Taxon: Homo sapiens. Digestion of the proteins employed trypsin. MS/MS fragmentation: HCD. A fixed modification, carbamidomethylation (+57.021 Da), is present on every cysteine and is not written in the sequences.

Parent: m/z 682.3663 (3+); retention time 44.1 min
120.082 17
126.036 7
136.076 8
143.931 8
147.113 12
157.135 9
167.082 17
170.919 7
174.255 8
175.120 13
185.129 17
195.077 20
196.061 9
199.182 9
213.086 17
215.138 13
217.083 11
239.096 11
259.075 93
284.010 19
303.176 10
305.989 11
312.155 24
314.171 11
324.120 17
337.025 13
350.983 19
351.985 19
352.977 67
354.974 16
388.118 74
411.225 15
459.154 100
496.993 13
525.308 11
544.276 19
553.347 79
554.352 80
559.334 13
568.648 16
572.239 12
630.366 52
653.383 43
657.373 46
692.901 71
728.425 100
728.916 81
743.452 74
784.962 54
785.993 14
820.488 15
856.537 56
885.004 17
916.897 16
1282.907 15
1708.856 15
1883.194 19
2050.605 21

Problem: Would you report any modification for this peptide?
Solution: Yes. On the peptide: oxidation on M2.

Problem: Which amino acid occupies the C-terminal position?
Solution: Arginine [R].

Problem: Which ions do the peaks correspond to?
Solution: 157.135 = AL-CO internal; 175.120 = y1; 185.129 = AL internal; 213.086 = b2-CH4SO; 259.075 = b2-H2O; 303.176 = y2; 314.171 = EAL internal; 388.118 = b3-H2O; 459.154 = b4-H2O; 559.334 = y4; 572.239 = b5-H2O; 630.366 = y5; 657.373 = y11++; 692.901 = y12++; 728.425 = y13++; 743.452 = y6; 784.962 = y14++; 820.488 = y15++; 856.537 = y7; 885.004 = y16++

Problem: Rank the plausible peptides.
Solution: EM[Oxidation]EALAAETNLLLAQKQR
Probability: 0.99

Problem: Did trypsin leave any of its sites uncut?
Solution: It contains 1, located after K16.

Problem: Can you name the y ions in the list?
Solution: y1, y2, y4, y5, y6, y7, y11, y12, y13, y14, y15 and y16.

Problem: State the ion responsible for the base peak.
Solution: Peak m/z 459.154 -> b4-H2O: the first 4 residues (EMEA), charge 1+ after loss of water.